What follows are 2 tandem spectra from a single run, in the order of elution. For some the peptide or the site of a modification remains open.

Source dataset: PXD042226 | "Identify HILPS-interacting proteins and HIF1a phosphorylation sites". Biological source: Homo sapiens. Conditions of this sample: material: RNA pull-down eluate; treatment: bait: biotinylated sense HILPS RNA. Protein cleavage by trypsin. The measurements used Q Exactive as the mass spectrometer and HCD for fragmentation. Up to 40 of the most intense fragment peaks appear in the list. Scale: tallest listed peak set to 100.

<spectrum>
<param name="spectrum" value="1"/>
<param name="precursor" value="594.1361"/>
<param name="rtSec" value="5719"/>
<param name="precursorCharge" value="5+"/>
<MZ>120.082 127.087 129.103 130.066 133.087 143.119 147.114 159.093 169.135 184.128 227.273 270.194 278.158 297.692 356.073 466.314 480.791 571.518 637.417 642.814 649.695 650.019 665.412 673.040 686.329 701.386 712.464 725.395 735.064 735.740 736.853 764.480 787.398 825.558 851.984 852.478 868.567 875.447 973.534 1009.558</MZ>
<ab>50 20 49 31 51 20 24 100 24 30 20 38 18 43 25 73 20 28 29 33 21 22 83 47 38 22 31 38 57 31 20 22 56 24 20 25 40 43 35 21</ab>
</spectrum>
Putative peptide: RIPVQAVWAGWGH(cam)ASENPKLPELLLK
Certainty: speculative, 20%
Close rivals: RIPVQAVWAGWGHASE(cam)NPKLPELLLK - speculative, 10%; RIPVQAVWAGWGHASENPK(cam)LPELLLK - speculative, 5%
Localization is not certain.
Annotation (best match): 159.093 imm(W), 665.412 b6, 466.314 b4, 735.064 y19³⁺, 129.103 y1-H2O, 673.040 y18³⁺, 297.692 b5²⁺, 270.194 b2, 973.534 y17²⁺, 712.464 y6, 184.128 b3²⁺, 637.417 a6, 852.478 y15²⁺ isotope, 147.114 y1, 825.558 y7, 764.480 b7, 851.984 y15²⁺, 127.087 b2-NH3²⁺

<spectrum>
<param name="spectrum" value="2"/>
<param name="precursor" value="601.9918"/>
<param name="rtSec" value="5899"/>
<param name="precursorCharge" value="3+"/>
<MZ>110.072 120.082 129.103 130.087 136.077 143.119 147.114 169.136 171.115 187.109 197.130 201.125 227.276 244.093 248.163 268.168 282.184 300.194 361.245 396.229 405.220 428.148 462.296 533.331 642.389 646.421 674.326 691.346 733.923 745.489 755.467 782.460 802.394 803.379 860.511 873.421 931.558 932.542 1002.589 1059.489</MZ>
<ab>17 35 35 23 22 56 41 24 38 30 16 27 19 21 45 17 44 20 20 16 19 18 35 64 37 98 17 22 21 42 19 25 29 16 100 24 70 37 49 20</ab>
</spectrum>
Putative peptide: ISVMGGEQAAN(deam)VLATITK
Certainty: firm, 99%
Molecular formula: C77H134N20O27S
Monoisotopic mass: 1802.9448 Da
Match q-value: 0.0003
Annotation: 860.511 y8, 646.421 y6, 931.558 y9, 533.331 y5, 1002.589 y10, 248.163 y2, 282.184 b3-H2O, 745.489 y7, 147.114 y1, 462.296 y4, 129.103 y1-H2O, 187.109 internal-SV, 802.394 b8, 201.125 b2, 873.421 b9, 130.087 y1-NH3, 244.093 internal-GGE, 300.194 b3, 361.245 y3, 1059.489 b11, 674.326 b7